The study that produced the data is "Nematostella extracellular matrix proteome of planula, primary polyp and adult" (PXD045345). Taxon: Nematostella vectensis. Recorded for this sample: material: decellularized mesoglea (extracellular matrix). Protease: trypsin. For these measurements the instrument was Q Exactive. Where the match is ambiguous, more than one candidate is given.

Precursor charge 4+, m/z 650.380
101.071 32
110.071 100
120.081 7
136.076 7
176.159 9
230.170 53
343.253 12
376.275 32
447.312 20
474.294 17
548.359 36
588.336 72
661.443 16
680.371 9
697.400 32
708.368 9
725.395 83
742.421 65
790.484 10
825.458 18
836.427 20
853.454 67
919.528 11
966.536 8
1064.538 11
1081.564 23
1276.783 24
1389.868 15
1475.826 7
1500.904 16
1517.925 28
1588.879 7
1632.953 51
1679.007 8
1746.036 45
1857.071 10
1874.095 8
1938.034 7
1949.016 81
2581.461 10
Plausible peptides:
1) [TMT6plex]-IMNHQIDQLK[TMT6plex]EEITAK[TMT6plex] [0.99]
Calculated monoisotopic mass: 2597.4819 Da | Intensity explained: 81% | Backbone bonds with an ion: 15 of 15 | Protein: Cilia- and flagella-associated protein 58 central coiled coil domain-containing protein (NEMVEDRAFT_v1g229135, A7S0S3) | Residues: 54-69 | Taxon: Nematostella vectensis | Neutral mass: 2597.491 Da | Residues whose order the peaks leave open: none
Assigned peaks: [(101.07, "imm. Q"), (110.07, "imm. H"), (230.17, "whole tag"), (343.25, "b1+"), (376.28, "y1+"), (447.31, "y2+"), (474.29, "b2+"), (548.36, "y3+"), (588.34, "b3+"), (661.44, "y4+"), (697.40, "a4+"), (708.37, "b4-NH3+"), (725.40, "b4+"), (790.48, "y5+"), (825.46, "a5+"), (836.43, "b5-NH3+"), (853.45, "b5+"), (919.53, "y6+"), (966.54, "b6+"), (1064.54, "b7-NH3+"), (1081.56, "b7+"), (1276.78, "y7+"), (1389.87, "y8+"), (1500.90, "y9-NH3+"), (1517.93, "y9+"), (1632.95, "y10+"), (1746.04, "y11+"), (1857.07, "y12-NH3+"), (1874.10, "y12+"), (1938.03, "b12+")]